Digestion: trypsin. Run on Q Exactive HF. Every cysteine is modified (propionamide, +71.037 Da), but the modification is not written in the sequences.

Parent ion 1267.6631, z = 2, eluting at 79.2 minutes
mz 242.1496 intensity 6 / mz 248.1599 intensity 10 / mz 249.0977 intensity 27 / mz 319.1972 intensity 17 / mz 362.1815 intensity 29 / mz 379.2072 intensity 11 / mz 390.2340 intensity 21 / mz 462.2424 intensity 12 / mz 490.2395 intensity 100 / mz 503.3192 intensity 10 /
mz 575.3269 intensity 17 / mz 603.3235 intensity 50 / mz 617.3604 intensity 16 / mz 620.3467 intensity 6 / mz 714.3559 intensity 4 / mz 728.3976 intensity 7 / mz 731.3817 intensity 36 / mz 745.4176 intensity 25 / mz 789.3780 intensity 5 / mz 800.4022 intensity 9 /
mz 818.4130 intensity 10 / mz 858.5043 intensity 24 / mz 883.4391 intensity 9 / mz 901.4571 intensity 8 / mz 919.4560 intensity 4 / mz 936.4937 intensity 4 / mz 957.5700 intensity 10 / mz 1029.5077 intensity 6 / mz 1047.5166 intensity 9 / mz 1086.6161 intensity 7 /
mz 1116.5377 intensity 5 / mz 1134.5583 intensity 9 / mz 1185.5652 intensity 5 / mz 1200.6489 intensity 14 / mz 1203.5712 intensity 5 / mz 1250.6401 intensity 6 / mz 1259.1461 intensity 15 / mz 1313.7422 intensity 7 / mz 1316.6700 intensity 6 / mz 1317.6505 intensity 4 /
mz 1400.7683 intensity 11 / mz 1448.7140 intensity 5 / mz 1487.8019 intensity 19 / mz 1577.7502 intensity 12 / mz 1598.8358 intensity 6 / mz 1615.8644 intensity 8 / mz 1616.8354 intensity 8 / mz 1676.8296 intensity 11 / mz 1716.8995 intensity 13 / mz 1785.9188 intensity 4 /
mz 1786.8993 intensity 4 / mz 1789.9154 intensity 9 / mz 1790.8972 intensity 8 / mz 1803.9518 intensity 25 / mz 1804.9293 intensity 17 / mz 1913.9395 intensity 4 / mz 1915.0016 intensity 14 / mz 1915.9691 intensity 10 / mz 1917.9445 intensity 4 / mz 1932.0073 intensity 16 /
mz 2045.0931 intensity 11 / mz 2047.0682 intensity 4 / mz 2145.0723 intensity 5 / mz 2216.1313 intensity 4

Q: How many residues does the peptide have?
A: 23 residues long.

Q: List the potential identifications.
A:
1. [Gln->pyro-Glu]-QHLQIQSTQSSLNEVIQNLAATK [99%]

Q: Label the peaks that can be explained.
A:
242.1496	int LQ
248.1599	y(2)
249.0977	b(2)
319.1972	y(3)
362.1815	b(3)
379.2072	int HLQ
390.2340	y(4)
462.2424	a(4)
490.2395	b(4)
503.3192	y(5)
575.3269	a(5)
603.3235	b(5)
617.3604	y(6)
714.3559	b(6)-NH3
728.3976	y(7)-NH3
731.3817	b(6)
745.4176	y(7)
789.3780	b(14)^2+
800.4022	b(7)-H2O
818.4130	b(7)
858.5043	y(8)
901.4571	b(8)-H2O
919.4560	b(8)
957.5700	y(9)
1029.5077	b(9)-H2O
1047.5166	b(9)
1086.6161	y(10)
1116.5377	b(10)-H2O
1134.5583	b(10)
1200.6489	y(11)
1203.5712	b(11)-H2O
1259.1461	precursor-NH3^2+
1313.7422	y(12)
1316.6700	b(12)-H2O
1317.6505	b(12)-NH3
1400.7683	y(13)
1448.7140	b(13)
1487.8019	y(14)
1577.7502	b(14)
1598.8358	y(15)-NH3
1615.8644	y(15)
1676.8296	b(15)
1716.8995	y(16)
1785.9188	y(17)-H2O
1786.8993	y(17)-NH3
1789.9154	b(16)
1803.9518	y(17)
1917.9445	b(17)
1932.0073	y(18)
2045.0931	y(19)
2145.0723	b(19)
2216.1313	b(20)

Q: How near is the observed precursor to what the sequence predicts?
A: With a calculated m/z of 1267.6641, the error comes to -0.8 ppm.